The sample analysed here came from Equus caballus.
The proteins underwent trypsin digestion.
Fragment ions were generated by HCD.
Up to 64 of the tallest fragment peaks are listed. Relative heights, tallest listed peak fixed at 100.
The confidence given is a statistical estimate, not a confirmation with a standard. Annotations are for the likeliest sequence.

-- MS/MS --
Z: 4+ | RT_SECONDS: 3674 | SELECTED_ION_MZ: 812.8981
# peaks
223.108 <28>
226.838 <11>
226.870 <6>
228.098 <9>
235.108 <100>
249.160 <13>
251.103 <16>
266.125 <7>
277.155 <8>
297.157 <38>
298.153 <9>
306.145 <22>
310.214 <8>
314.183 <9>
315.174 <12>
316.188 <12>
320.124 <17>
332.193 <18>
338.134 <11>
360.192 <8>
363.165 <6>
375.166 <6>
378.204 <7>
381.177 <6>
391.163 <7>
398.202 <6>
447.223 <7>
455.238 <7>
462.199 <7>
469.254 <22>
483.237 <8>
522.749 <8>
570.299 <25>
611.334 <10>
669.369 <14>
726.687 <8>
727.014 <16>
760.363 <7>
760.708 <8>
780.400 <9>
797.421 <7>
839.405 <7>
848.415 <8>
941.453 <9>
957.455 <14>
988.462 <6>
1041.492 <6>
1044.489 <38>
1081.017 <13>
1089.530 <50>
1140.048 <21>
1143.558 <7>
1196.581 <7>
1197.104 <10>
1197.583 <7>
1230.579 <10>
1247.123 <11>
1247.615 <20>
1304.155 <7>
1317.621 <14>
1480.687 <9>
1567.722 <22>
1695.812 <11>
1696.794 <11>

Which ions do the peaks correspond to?
332.193 = y3 +QGK; 469.254 = y4 +H; 570.299 = y5 +T; 669.369 = y6 +V; 797.421 = y7 +Q; 957.455 = y8 +C(+57.02); 1044.489 = y9 +S; 522.749 = y9++; 1143.558 = y10 +V; 1230.579 = y11 +S; 1317.621 = y12 +S; 1480.687 = y13 +Y; 1567.722 = y14 +S; 1695.812 = y15 +K; 848.415 = y15++; 941.453 = y16++ +W; 1089.530 = y19++ +PAQ; 726.687 = y19+++; 1140.048 = y20++ +T; 760.363 = y20+++; 1196.581 = y21++ +L; 1247.123 = y22++ +T; 235.108 = b2 +YA; 306.145 = b3 +A; 314.183 = y3-H2O; 780.400 = y7-NH3; 1081.017 = y19-NH3++; 375.166 = b4-H2O; 462.199 = b5-H2O; 223.108 = internal SY-CO; 249.160 = internal YL-CO; 251.103 = internal SY; 266.125 = internal HQ; 277.155 = internal YL; 297.157 = internal PAQ; 316.188 = internal TLT; 320.124 = internal SSY-H2O; 338.134 = internal SSY; 360.192 = internal YLT-H2O; 378.204 = internal YLT; 398.202 = internal TPAQ; 483.237 = internal PAQW; 611.334 = internal PAQWK; 1247.615 = y22++ iso1

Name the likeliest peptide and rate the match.
  YAASSYLTLTPAQWKSYSSVSC(+57.02)QVTHQGK | confident, 99%

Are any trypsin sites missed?
The count is 1, after K15.

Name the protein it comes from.
Immmunoglobulin lambda light chain variable region (IGL, A0A0A1E3W4), residues 195 to 223.